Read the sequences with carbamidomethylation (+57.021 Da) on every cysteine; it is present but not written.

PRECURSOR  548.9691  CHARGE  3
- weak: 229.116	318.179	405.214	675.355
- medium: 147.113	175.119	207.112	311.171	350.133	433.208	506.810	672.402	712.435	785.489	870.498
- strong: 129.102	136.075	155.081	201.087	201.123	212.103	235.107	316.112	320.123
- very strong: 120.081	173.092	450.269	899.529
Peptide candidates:
- AEDFGLLPGLESLRK, high, 90%
Molecular formula: C74H121N19O23 | Calculated mass: 1643.8883 Da | Precursor mass error: -1.7 ppm | Cleavages seen: 5 of 14 | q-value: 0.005 | Organism: Pseudomonas putida | Order not shown by the fragments: A1-E2, F4-L6, P8-R14
Annotated peaks:
  120.081 immonium F
  129.102 y1-H2O
  147.113 y1
  155.081 int(PG)
  173.092 a2
  201.087 b2
  201.123 int(SL)
  316.112 b3
  318.179 int(FGL)
  320.123 int(DFG)
  433.208 int(DFGL)
  450.269 y8^2
  506.810 y9^2
  899.529 y8

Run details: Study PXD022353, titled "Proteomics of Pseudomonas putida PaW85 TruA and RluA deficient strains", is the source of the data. The sample was sourced from Pseudomonas putida KT2440. Recorded for this sample: strain: PaW85 (KT2440 isogenic); material: whole cells; genotype: wild type; medium: M9 glucose + casamino acids; time: mid-log phase. Digestion was done with trypsin. Measurements were performed with LTQ Orbitrap XL as the instrument.